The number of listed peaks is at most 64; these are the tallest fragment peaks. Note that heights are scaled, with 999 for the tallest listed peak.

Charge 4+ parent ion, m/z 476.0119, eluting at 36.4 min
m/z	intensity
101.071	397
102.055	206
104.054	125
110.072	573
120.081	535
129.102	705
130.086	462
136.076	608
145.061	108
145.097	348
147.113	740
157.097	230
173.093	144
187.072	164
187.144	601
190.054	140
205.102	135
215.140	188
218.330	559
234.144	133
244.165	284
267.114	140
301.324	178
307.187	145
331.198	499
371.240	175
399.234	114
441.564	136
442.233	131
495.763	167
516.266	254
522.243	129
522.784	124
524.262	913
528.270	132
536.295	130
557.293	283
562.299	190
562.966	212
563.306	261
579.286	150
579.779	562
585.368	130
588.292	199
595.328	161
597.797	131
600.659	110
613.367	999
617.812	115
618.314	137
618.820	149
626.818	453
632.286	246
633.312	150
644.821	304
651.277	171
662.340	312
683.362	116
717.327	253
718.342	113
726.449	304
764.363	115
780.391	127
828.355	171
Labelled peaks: {"101.071": "Imm-Q", "102.055": "Imm-E", "129.102": "y1-H2O", "130.086": "y1-NH3", "145.061": "int. GS", "147.113": "y1", "157.097": "y3-H2O^2+", "187.144": "a2", "215.140": "b2", "234.144": "y2", "307.187": "b5^2+", "331.198": "y3", "371.240": "b3", "399.234": "int. RLE", "442.233": "y4-NH3", "524.262": "y10^2+", "562.966": "y15^3+", "579.286": "y11-H2O^2+", "579.779": "y11-NH3^2+", "585.368": "a5", "588.292": "y11^2+", "600.659": "y16^3+", "613.367": "b5", "726.449": "b6"}
Putative IDs:
1. TIRLELQGSNSRSQPSK: very high
Calculated mass: 1900.0126 Da
Precursor error: +3.1 ppm
Intensity explained: 48%
Cleavages seen: 9 of 16
Protein: Nucleolin (Ncl, P09405)

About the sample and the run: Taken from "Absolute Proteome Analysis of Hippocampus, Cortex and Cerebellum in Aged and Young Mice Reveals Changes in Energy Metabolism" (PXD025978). Species: Mus musculus. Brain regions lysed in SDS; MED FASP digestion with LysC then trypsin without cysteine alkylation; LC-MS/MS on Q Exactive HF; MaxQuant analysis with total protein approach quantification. Recorded for this sample: strain: C57BL/10J; extract: SDS lysate, MED FASP LysC and trypsin digest. Protein digestion was performed with trypsin. MS/MS on Q Exactive HF, fragmentation by HCD.